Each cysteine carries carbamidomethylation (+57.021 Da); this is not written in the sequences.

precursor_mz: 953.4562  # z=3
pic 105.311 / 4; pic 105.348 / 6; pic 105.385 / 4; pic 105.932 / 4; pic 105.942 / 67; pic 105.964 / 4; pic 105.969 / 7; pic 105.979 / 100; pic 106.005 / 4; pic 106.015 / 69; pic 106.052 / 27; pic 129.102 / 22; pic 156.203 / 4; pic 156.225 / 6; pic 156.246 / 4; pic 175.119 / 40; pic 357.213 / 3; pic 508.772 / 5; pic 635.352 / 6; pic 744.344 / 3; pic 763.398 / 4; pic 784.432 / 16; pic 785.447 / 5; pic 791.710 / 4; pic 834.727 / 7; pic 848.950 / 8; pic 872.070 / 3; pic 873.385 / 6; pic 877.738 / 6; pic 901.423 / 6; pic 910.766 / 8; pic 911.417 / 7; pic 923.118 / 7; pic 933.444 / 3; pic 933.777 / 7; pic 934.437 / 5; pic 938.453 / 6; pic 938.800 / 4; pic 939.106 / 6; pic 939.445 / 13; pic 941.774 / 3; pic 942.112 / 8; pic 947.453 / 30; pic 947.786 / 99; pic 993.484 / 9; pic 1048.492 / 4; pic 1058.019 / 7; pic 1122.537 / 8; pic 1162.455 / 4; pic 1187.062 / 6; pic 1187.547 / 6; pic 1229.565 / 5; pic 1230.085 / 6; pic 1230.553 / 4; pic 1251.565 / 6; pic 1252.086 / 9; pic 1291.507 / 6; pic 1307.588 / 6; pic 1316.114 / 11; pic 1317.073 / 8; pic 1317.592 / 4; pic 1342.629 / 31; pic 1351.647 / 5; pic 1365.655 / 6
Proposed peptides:
1. KVEEEEECEEGQIPRPRPQHPER | 99%
Calculated mass: 2857.3413 Da | Share of listed intensity explained: 42% | Bond coverage: 14 of 22 | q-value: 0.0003 | Precursor neutral mass: 2857.347 Da | Cleavage: one end was not made by the enzyme | Order not shown by the fragments: C8-E9, G11-I13, P14-R15, P16-R17, P18-H20, P21-E22
Fragment ions: parent-NH3³⁺ 947.79, y1 175.12, b22²⁺ 1342.63, parent-H2O³⁺ 947.45, y13²⁺ 784.43, y21²⁺ 1316.11, y16²⁺ 993.48, y18²⁺ 1122.54, y14²⁺ 848.95, y20³⁺ 834.73, y17²⁺ 1058.02, y21-NH3²⁺ 1307.59, b10 1291.51, y21³⁺ 877.74, b7 873.39, y19²⁺ 1187.06, y22²⁺ 1365.66, y10²⁺ 635.35, y20²⁺ 1251.57, y8²⁺ 508.77, b20²⁺ 1229.57, b9 1162.46, b17²⁺ 1048.49, y6 763.40, b6 744.34, b3 357.21

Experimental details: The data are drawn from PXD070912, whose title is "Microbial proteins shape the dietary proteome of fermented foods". Digest: trypsin. Tandem mass spectra were obtained on Orbitrap Exploris 480 by means of HCD fragmentation.